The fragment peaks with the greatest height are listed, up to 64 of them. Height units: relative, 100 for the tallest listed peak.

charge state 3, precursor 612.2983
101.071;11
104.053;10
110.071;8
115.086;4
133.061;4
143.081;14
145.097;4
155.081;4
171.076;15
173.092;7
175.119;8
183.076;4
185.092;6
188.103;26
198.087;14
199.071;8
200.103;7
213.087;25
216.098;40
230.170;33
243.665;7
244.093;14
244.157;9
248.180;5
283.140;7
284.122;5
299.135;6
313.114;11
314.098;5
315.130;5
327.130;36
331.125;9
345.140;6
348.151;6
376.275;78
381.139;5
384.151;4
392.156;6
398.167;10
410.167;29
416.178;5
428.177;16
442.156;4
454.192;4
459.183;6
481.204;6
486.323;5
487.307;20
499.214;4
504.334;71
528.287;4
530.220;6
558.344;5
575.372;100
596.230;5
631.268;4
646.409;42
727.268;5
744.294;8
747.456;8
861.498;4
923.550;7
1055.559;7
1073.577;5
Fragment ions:
  376.275 y1+
  504.334 y2+
  575.372 y3+
  646.409 y4+
  747.456 y5+
  861.498 y6+
  1073.577 y8+
  216.098 b2+
  331.125 b3+
  459.183 b4+
  530.220 b5+
  631.268 b6+
  486.323 y2-H2O+
  487.307 y2-NH3+
  244.157 y2-NH3++
  558.344 y3-NH3+
  1055.559 y8-H2O+
  528.287 y8-H2O++
  198.087 b2-H2O+
  199.071 b2-NH3+
  313.114 b3-H2O+
  314.098 b3-NH3+
  442.156 b4-NH3+
  744.294 b7-H2O+
  188.103 a2+
  115.086 internal AA-CO
  143.081 internal AA
  145.097 internal AT-CO
  155.081 internal AT-H2O
  173.092 internal AT
  185.092 internal PD-CO
  200.103 internal QA
  213.087 internal PD
  244.093 internal DQ
  315.130 internal DQA
  327.130 internal PDN
  345.140 internal TDQ
  416.178 internal TDQA
  428.177 internal PDNT
  499.214 internal PDNTA
  101.071 immonium Q
  104.053 immonium M
  230.170 tag ion
Interpretation: NTDQATMPDNTAAQK(tmt)
Confidence: 99%
Modifications: a TMT 6/10/11-plex tag on K15; Matched intensity: 82%; Protein: Myosin-14 (MYH14, Q7Z406); Precursor neutral mass: 1833.873 Da

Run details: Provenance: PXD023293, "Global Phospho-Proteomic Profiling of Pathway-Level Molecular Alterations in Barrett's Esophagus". Sample: Homo sapiens. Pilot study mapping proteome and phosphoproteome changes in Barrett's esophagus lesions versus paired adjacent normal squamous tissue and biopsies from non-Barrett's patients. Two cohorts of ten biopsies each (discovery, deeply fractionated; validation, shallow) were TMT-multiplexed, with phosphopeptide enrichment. Experimental condition: material: esophageal biopsy; multiplexed: Barrett's esophagus, paired adjacent normal and non-Barrett's control biopsies. The sample was digested using trypsin. The instrument in this experiment was Q Exactive HF-X. These are deconvoluted peaks, so an ion of higher charge, the precursor included, can appear at its 1+ m/z.